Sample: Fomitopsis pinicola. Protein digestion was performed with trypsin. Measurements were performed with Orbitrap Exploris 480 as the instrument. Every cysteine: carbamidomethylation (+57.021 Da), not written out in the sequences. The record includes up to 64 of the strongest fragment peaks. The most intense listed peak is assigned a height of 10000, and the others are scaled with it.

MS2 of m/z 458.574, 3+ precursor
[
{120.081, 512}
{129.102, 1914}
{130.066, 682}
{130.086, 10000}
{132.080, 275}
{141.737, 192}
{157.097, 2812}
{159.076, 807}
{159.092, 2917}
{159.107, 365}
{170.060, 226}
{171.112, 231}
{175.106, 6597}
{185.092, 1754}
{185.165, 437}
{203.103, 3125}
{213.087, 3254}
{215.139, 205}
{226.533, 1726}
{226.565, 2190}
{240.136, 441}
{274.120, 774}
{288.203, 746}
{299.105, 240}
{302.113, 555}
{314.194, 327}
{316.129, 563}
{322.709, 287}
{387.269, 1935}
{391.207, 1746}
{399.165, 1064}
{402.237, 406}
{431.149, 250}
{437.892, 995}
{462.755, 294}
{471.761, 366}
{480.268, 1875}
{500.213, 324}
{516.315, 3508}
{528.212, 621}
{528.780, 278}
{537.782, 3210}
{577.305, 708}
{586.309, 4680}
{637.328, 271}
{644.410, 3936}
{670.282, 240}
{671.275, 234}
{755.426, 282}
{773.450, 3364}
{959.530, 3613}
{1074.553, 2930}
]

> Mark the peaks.
159.092	immonium W
175.106	a2
185.092	b2-H2O
203.103	b2
213.087	int(PD)
274.120	int(DW-CO)
288.203	y2
302.113	int(DW)
314.194	y5-NH3++
316.129	int(WE)
322.709	y5++
387.269	y3
391.207	y9+++
399.165	int(PDW)
471.761	y7-NH3++
480.268	y7++
500.213	int(TPDW)
516.315	y4
528.212	int(PDWE)
528.780	y8-H2O++
537.782	y8++
577.305	y9-H2O++
586.309	y9++
644.410	y5
773.450	y6
959.530	y7
1074.553	y8

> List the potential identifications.
1. TTPDWEKEVLR: almost certain